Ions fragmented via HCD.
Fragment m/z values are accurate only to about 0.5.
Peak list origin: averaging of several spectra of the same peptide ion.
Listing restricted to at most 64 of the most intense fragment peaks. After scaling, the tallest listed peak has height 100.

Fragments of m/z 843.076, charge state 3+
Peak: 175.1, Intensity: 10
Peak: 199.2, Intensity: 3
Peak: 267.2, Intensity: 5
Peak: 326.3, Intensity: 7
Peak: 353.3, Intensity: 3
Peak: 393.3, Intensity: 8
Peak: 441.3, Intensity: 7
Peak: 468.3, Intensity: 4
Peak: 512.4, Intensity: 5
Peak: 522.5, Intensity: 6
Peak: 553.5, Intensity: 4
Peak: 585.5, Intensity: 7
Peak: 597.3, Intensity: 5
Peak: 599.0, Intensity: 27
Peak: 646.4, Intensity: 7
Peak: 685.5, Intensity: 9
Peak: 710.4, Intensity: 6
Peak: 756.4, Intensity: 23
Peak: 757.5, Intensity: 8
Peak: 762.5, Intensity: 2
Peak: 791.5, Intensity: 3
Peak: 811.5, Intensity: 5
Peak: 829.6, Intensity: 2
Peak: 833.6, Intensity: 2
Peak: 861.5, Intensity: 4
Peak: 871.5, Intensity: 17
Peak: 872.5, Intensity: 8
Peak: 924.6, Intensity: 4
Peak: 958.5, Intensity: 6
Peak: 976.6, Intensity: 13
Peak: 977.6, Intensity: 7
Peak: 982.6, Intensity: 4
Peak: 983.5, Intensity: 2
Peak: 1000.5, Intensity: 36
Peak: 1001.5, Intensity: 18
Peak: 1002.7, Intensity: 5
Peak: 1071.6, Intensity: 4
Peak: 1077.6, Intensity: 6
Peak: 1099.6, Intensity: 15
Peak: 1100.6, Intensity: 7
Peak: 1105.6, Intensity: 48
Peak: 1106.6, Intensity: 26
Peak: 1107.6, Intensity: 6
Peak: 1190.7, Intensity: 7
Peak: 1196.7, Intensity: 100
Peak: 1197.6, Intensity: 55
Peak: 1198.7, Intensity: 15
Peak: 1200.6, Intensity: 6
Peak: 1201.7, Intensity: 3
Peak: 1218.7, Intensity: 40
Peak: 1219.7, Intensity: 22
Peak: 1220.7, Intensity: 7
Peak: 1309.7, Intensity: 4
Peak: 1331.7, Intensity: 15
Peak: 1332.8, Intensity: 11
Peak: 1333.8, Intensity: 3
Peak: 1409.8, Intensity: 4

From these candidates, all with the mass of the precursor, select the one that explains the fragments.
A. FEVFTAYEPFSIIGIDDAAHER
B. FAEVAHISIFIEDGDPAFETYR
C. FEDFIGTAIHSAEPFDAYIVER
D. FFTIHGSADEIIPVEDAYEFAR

Final answer: D, FFTIHGSADEIIPVEDAYEFAR. How many b and y ions match? 6 for A, 5 for B, 5 for C and 20 for D.

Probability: 99%
Ion assignments:
m/z 175.1: y1
m/z 267.2: a2
m/z 393.3: y3
m/z 522.5: y4
m/z 553.5: b10^2
m/z 599.0: y10^2
m/z 646.4: b5
m/z 685.5: y5
m/z 756.4: y6
m/z 757.5: y6 13C
m/z 861.5: b8
m/z 871.5: y7
m/z 872.5: y7 13C
m/z 958.5: b9-H2O
m/z 976.6: b9
m/z 977.6: b9 13C
m/z 982.6: y8-H2O
m/z 1000.5: y8
m/z 1001.5: y8 13C
m/z 1077.6: a10
m/z 1099.6: y9
m/z 1100.6: y9 13C
m/z 1105.6: b10
m/z 1106.6: b10 13C
m/z 1196.7: y10
m/z 1197.6: y10 13C
m/z 1200.6: b11-H2O
m/z 1201.7: b11-H2O 13C
m/z 1218.7: b11
m/z 1219.7: b11 13C
m/z 1309.7: y11
m/z 1331.7: b12
m/z 1332.8: b12 13C